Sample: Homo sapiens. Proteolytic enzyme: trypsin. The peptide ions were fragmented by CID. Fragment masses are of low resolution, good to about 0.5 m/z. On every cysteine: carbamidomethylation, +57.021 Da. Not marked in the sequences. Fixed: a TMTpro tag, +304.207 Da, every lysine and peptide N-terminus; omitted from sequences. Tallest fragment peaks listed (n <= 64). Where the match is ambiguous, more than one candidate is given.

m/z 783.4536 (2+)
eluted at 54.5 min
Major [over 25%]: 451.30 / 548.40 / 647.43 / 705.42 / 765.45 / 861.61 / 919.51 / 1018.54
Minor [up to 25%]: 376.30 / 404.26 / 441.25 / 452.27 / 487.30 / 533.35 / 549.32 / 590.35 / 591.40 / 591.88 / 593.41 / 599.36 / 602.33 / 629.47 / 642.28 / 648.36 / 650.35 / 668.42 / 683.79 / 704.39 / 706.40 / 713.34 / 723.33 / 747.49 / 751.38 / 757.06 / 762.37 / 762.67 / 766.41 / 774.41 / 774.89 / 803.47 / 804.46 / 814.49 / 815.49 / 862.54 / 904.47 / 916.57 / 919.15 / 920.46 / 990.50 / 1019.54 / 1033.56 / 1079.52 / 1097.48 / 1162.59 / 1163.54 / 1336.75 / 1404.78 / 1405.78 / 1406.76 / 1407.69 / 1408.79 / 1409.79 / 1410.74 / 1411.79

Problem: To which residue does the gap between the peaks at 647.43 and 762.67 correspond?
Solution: It works out to 115.24, which fits aspartate (D) (residue mass 115.03).

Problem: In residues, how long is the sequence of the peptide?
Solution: It has 9 residues.

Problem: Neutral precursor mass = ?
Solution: 1564.893 Da [(m/z − 1.00728) × 2].

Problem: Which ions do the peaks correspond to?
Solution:
mz,ion
451.30,y1 +K
548.40,y2 +P
647.43,y3 +V
762.67,y4 +D
861.61,y5 +V
1033.56,y7 +GD
1162.59,y8 +E
404.26,b1 +V
533.35,b2 +E
590.35,b3 +G
705.42,b4 +D
804.46,b5 +V
919.51,b6 +D
1018.54,b7 +V
629.47,y3-18
376.30,a1
990.50,a7
774.41,precursor-18^2
452.27,y1+i
549.32,y2+i
648.36,y3+i
706.40,b4+i
862.54,y5+i
920.46,b6+i
1019.54,b7+i
1163.54,y8+i

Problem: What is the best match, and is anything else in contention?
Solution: VEGDVDVPK
ID confidence: 99%

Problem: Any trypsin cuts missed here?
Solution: Zero missed sites.